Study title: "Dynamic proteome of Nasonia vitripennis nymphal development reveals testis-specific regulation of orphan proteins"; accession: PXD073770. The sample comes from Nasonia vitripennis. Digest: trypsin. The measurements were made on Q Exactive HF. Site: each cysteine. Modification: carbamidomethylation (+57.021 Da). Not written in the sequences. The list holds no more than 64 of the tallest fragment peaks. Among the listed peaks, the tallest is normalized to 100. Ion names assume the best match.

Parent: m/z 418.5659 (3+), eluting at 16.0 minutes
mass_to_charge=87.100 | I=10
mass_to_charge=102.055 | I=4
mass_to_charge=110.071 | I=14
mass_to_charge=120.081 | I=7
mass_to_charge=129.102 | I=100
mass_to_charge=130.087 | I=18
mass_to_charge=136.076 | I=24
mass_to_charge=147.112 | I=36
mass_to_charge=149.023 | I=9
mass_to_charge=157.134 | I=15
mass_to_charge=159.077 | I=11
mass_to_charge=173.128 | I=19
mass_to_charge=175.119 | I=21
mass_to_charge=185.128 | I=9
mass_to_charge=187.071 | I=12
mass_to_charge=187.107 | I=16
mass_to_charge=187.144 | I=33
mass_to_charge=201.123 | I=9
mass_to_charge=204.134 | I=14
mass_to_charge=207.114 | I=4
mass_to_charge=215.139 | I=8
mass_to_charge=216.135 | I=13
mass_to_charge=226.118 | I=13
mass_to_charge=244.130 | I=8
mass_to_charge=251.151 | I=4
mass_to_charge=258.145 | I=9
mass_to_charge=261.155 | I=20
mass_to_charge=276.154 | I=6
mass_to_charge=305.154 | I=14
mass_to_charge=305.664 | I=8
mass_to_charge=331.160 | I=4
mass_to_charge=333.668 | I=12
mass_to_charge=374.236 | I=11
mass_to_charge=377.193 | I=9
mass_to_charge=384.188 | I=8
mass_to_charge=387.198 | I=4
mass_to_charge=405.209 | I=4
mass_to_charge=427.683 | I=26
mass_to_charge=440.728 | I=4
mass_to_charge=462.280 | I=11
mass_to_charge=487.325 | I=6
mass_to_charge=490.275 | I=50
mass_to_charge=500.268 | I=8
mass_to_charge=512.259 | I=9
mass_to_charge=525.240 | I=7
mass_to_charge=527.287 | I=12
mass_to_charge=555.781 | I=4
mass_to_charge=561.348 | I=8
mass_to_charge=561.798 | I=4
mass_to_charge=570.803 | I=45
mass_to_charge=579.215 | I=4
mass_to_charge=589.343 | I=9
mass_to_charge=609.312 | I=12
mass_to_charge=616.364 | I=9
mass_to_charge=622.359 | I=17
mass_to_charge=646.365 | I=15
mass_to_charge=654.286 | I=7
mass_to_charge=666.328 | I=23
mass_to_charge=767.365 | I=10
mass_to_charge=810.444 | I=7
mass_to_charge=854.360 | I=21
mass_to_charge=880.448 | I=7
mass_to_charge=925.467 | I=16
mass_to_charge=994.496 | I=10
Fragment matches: y1-H2O 129.102; y10(2+) 570.803; y1 147.112; y2 261.155; a2 173.128; y1-NH3 130.087; y8 925.467; imm. H 110.071; y9(2+) 527.287; y3 374.236; b7 767.365; b2 201.123; y5 616.364; y2-NH3 244.130; b7(2+) 384.188; b8 880.448; y7 810.444; y4 487.325; imm. E 102.055; y10-H2O(2+) 561.798; SKD internal 331.160; b8(2+) 440.728
Top hit: ISKDGHEILNK, 0.99
Mods: none
Intensity explained: 41%
Bonds covered: 9 of 10
Protein's organism: Nasonia vitripennis
Observed mass: 1252.676 Da